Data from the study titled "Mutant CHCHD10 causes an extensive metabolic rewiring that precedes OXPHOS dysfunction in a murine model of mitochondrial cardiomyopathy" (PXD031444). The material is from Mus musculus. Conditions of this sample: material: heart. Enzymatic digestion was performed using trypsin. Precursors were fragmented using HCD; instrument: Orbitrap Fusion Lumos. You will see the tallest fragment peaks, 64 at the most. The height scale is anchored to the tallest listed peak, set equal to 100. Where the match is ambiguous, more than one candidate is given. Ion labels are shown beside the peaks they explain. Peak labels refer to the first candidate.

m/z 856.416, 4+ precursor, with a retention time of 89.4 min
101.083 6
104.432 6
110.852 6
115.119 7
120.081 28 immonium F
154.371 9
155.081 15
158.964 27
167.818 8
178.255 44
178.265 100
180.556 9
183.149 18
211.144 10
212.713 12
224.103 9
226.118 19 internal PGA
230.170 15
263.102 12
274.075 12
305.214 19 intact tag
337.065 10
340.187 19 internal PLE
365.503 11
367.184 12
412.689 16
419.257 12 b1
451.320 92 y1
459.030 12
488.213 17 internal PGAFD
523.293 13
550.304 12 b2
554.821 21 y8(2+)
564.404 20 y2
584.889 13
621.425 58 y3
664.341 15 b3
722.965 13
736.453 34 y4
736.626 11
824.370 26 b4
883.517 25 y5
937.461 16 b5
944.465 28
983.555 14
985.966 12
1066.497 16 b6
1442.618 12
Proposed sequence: (+304.21)-NMNC(+57.02)IEM(+15.99)GGNPLENSGFEPGAFDGLK(+304.21)
Probability correct: 0.90
Mods: a TMTpro tag on the N-terminus, carbamidomethylation on C4, oxidation on M7 and a TMTpro tag on K26
Molecular formula: C134[13C]14H230N34[15N]4O48S3
Calculated monoisotopic mass: 3421.6238 Da
Intensity explained: 47%
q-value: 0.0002
Protein's organism: Mus musculus
Order not shown by the fragments: M7-E18, P19-A21